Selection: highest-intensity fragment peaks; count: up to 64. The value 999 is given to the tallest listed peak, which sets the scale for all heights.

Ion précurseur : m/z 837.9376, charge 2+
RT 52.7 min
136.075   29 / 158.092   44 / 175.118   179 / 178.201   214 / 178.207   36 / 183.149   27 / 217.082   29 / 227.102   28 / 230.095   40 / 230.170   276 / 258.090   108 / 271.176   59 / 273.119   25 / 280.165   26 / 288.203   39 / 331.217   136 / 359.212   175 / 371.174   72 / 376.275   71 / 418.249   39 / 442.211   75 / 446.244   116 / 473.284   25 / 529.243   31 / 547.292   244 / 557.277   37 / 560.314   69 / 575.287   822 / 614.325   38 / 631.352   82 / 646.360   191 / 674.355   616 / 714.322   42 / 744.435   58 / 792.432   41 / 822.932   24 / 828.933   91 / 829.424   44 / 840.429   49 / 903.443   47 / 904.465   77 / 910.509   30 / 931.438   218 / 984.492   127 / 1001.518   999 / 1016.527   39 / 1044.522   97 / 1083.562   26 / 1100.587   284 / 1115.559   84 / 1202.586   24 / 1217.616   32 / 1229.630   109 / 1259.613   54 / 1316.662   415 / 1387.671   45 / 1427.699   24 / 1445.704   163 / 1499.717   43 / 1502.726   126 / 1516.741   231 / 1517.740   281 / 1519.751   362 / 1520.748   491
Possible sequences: {"[+229.1629]-ESEVPC[+57.0215]IASGQLR": "99%"}
Monoisotopic mass: 1673.8610 Da
Backbone bonds with an ion: 12 of 12
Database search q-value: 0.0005
Protein match: Scavenger receptor cysteine-rich type 1 protein M130 (Cd163, Q2VLH6)
Fragment annotation: 1001.518 -> y_9 | 575.287 -> b_3 | 674.355 -> b_4 | 1316.662 -> y_12 | 1100.587 -> y_10 | 230.170 -> tag ion | 547.292 -> a_3 | 931.438 -> b_6 | 646.360 -> a_4 | 175.118 -> y_1 | 359.212 -> b_1 | 331.217 -> a_1 | 984.492 -> y_9-NH3 | 446.244 -> b_2 | 1229.630 -> y_11 | 258.090 -> int(PC[+57.0215]) | 1044.522 -> b_7 | 828.933 -> precursor-H2O^2 | 1115.559 -> b_8 | 631.352 -> y_6 | 904.465 -> y_8 | 442.211 -> int(PC[+57.0215]IA) | 371.174 -> int(PC[+57.0215]I) | 560.314 -> y_5 | 271.176 -> y_2-NH3 | 744.435 -> y_7 | 1259.613 -> b_10 | 903.443 -> a_6 | 1387.671 -> b_11 | 158.092 -> y_1-NH3 | 829.424 -> precursor-NH3^2 | 230.095 -> int(PC[+57.0215]-CO) | 1016.527 -> a_7 | 418.249 -> a_2 | 288.203 -> y_2 | 614.325 -> y_6-NH3 | 557.277 -> b_3-H2O | 529.243 -> int(PC[+57.0215]IAS) | 217.082 -> int(SE) | 1083.562 -> y_10-NH3 | 473.284 -> y_4 | 273.119 -> int(SGQ) | 1202.586 -> b_9

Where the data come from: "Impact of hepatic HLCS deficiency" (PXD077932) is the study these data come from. Source organism: Mus musculus. The sample: run type: fraction series; material: liver; genotype: Hlcs floxed; time: 24 h fasted; tmt mix: eGFP-injected control and iCre-injected Hlcs liver knockout; fraction: 22. The protein sample was treated with trypsin for digestion. Acquisition details: instrument Orbitrap Fusion Lumos, fragmentation HCD.